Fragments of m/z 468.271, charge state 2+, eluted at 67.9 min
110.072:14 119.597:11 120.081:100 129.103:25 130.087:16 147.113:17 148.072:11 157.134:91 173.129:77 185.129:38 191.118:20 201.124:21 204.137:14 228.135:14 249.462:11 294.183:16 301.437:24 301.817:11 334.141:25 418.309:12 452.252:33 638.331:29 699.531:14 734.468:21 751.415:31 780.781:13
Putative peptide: AILWTFGK
Chance of being right: 0.99
Elemental formula: C47H70N10O10
Calculated monoisotopic mass: 934.5276 Da
Cleavages seen: 5 of 7
Source protein: Extended synaptotagmin-1 isoform X1 (esyt1b, A0A8N7T8M6)
Residues: 39-46
Order not fixed by the main ion series: A1-I2, T5-F6
What each peak is: 120.081 = imm. F, 129.103 = y1-H2O, 130.087 = y1-NH3, 147.113 = y1, 157.134 = a2, 185.129 = b2, 204.137 = y2, 452.252 = y4, 638.331 = y5, 751.415 = y6

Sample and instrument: The sample analysed here came from Danio rerio. The sample: material: gastrointestinal tract. The proteins were cleaved with trypsin. Measured on Q Exactive HF (HCD).